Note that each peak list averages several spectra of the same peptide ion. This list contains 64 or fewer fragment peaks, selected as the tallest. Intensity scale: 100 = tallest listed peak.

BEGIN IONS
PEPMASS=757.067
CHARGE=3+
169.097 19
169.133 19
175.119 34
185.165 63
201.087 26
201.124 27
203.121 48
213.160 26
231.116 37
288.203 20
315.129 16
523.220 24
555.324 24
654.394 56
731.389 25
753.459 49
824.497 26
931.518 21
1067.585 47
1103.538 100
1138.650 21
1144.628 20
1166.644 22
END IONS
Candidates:
* RDIAVVVAENVPAADILSEC(+57.02)K, probability 90%
Modifications: carbamidomethylation on C20
Formula: C97H165N27O33S
Share of listed intensity explained: 59%
Organism: Escherichia coli
Fragment annotation: {"523.220": "y4", "1103.538": "y10", "555.324": "b5", "654.394": "b6", "753.459": "b7", "824.497": "b8", "1067.585": "b10", "1166.644": "b11", "1138.650": "a11", "169.097": "int PA", "201.087": "int AE", "201.124": "int LS", "315.129": "int AEN"}

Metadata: The sample material stems from Escherichia coli. Fragmentation by HCD.